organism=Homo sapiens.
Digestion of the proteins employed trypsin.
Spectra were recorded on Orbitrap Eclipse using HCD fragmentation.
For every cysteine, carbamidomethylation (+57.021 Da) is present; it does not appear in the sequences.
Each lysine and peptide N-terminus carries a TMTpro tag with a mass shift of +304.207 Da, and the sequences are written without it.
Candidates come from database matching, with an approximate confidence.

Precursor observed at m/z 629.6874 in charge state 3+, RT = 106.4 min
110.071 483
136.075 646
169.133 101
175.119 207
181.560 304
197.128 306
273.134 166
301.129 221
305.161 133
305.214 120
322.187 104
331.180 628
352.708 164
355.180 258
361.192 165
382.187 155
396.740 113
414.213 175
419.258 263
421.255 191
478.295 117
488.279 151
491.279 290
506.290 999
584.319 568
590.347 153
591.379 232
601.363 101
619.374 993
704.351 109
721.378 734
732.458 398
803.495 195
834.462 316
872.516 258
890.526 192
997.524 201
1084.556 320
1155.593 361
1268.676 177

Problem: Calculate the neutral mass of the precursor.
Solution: That works out to 1886.040 Da: (m/z − 1.00728) × 3.

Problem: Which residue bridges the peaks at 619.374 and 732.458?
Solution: Peak-to-peak difference 113.084; matches leucine or isoleucine (L/I), residue mass 113.084.

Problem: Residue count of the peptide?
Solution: 13 residues in total.

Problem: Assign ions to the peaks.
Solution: 175.119 -> y1+, 322.187 -> y2+, 421.255 -> y3+, 584.319 -> y4+, 721.378 -> y5+, 361.192 -> y5++, 834.462 -> y6+, 997.524 -> y7+, 1084.556 -> y8+, 1155.593 -> y9+, 1268.676 -> y10+, 419.258 -> b1+, 506.290 -> b2+, 619.374 -> b3+, 732.458 -> b4+, 803.495 -> b5+, 890.526 -> b6+, 305.161 -> y2-NH3+, 704.351 -> y5-NH3+, 488.279 -> b2-H2O+, 601.363 -> b3-H2O+, 872.516 -> b6-H2O+, 478.295 -> a2+, 591.379 -> a3+, 273.134 -> internal-HY-CO, 301.129 -> internal-HY, 414.213 -> internal-YIH, 110.071 -> imm(H), 136.075 -> imm(Y), 305.214 -> tag ion

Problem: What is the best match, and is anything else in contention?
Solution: NSLLASYIHYVFR (near certain, 99%)

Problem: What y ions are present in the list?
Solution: y1, y2, y3, y4, y5, y6, y7, y8, y9 and y10.

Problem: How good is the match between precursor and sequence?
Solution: Referenced to the computed m/z of 629.6864, the error is +1.5 ppm.